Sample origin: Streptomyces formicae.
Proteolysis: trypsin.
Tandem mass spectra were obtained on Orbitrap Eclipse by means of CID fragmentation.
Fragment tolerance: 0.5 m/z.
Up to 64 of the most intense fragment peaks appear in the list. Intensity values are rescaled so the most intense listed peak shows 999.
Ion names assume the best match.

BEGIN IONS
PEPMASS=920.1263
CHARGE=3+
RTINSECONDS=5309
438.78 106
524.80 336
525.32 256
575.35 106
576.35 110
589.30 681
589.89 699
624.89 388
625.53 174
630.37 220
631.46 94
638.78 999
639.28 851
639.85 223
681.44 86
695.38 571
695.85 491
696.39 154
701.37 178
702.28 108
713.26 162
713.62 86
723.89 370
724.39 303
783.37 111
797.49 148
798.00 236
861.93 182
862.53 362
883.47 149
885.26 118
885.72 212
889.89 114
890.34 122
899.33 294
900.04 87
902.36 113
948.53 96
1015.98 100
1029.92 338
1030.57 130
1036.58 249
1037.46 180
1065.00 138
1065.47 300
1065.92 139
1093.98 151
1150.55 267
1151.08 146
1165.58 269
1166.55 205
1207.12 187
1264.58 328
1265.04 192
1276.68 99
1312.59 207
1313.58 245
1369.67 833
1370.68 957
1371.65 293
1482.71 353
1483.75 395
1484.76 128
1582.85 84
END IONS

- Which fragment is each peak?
  b5++ (438.78), b7++ (524.80), b3+ (576.35), b8++ (589.30), y6+ (630.37), y6+ M+1 (631.46), b9++ (638.78), b10++ (695.85), y7+ (701.37), b4+ (713.26), b11++ (723.89), b12++ (797.49), b13++ (861.93), b16++ (1029.92), b7-H2O+ (1030.57), y10+ (1036.58), y10+ M+1 (1037.46), b17++ (1065.47), b18++ (1093.98), b19++ (1150.55), y11+ (1165.58), y11+ M+1 (1166.55), b21++ (1264.58), b9+ (1276.68), y12+ (1312.59), y13+ (1369.67), y14+ (1482.71), y14+ M+1 (1483.75)

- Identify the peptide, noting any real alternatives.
  [TMTpro]-AVTHYGDEVIGFEDGYAGLLDGR
Estimated confidence: very high
Runners-up: none close

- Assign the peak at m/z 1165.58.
  m/z 1165.58 = y11+; the last 11 residues (EDGYAGLLDGR), charge 1+.

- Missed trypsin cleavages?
  None were missed.

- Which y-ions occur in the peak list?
  y6, y7, y10, y11, y12, y13 and y14.

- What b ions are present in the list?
  b3, b4, b5, b7, b8, b9, b10, b11, b12, b13, b16, b17, b18, b19 and b21.